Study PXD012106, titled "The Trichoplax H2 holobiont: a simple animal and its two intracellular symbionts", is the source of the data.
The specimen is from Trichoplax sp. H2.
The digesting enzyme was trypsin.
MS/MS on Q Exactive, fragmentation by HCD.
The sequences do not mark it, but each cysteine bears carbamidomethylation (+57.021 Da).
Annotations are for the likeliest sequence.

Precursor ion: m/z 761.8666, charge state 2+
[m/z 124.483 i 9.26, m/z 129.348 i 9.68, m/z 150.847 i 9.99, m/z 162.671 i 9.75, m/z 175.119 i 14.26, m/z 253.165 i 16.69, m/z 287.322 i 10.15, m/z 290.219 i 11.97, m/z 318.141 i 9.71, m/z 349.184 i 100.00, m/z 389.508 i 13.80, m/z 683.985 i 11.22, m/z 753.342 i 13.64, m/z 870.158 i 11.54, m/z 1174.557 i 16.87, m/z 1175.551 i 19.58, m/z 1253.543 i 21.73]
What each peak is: {"y1 +R": 175.119, "y3 +SS": 349.184, "y12": 1253.543, "b11": 1174.557, "b2-NH3": 253.165, "prec-NH3++": 753.342, "b11 isotope": 1175.551}
Possible sequences:
* LRDTYPANAGDSSR (prob. 60%)
Neutral mass: 1521.719 Da